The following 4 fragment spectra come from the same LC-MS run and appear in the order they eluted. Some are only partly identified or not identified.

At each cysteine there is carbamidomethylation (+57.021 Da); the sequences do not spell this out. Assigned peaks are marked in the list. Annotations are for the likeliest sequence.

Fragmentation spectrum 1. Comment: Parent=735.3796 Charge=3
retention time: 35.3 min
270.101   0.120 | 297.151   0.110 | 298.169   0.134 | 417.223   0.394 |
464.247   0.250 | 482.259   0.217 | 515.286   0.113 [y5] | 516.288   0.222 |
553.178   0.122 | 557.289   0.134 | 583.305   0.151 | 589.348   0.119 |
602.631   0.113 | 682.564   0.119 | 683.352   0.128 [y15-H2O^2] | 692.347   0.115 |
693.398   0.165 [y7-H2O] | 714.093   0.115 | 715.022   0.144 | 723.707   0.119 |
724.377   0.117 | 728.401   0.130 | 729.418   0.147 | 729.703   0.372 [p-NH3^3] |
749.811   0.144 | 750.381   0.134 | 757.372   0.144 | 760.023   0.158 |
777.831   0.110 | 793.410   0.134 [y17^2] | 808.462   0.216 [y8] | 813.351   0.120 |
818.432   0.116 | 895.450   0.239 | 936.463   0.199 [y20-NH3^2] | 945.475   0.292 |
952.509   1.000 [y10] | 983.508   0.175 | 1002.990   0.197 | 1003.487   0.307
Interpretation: TTITTTTTSSSGLGSPT(-h2o)IVGSPR 0.25; else TTITTTTTSSSGLGS(-h2o)PTIVGSPR 0.10
Localization is not certain.
Measured neutral mass: 2203.117 Da

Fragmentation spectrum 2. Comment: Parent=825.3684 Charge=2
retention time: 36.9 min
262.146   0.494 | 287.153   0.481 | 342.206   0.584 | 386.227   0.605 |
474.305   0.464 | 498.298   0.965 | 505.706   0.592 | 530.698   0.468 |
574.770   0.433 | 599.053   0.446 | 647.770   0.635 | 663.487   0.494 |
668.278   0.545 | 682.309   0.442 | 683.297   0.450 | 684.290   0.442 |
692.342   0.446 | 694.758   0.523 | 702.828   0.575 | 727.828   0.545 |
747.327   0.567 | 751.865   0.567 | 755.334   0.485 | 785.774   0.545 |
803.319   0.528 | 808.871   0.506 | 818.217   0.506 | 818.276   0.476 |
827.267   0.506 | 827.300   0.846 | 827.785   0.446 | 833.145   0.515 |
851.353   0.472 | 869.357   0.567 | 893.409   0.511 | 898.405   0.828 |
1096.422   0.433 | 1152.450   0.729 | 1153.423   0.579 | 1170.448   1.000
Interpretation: none found
Measured neutral mass: 1648.722 Da

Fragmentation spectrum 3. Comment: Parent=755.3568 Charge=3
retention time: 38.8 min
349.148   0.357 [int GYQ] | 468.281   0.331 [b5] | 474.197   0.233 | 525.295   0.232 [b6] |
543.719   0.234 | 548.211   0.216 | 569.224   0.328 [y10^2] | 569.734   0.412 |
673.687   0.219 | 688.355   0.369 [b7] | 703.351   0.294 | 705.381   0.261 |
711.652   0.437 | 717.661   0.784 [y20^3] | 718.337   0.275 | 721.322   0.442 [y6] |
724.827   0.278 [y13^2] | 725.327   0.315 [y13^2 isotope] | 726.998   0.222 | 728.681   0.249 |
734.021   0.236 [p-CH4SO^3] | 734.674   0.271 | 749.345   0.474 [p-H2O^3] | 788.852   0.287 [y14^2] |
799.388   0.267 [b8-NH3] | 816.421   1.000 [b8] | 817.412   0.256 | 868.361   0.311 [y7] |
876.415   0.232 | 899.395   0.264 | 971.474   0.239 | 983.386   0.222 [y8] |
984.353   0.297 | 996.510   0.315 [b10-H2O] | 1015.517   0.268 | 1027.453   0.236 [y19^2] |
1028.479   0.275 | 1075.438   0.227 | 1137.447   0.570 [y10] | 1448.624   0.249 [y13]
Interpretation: IPSAVGYQPTLAT(-h2o)DM(ox)GTMQER 0.35
Measured neutral mass: 2263.049 Da

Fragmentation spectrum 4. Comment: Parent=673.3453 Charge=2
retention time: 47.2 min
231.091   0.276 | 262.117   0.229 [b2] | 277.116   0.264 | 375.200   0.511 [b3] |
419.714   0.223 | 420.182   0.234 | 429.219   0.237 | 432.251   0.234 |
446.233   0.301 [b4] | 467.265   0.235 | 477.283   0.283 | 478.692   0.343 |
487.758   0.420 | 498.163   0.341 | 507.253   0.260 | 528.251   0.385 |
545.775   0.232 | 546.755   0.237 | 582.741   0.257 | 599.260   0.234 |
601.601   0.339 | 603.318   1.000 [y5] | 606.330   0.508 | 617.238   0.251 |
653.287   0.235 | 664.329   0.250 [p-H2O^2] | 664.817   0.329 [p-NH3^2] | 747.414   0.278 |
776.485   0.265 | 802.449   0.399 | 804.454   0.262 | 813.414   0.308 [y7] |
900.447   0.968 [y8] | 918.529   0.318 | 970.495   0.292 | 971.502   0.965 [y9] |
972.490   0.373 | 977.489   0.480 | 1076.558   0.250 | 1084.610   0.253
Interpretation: NFLASQ(-nh3)VPFPSR 0.40
Measured neutral mass: 1344.676 Da

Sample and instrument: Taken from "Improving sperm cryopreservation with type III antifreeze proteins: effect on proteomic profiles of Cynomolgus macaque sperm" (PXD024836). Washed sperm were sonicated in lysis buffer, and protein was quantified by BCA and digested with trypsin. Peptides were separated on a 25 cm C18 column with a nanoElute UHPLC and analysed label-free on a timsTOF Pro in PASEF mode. Digestion enzyme: trypsin. The instrument was timsTOF Pro.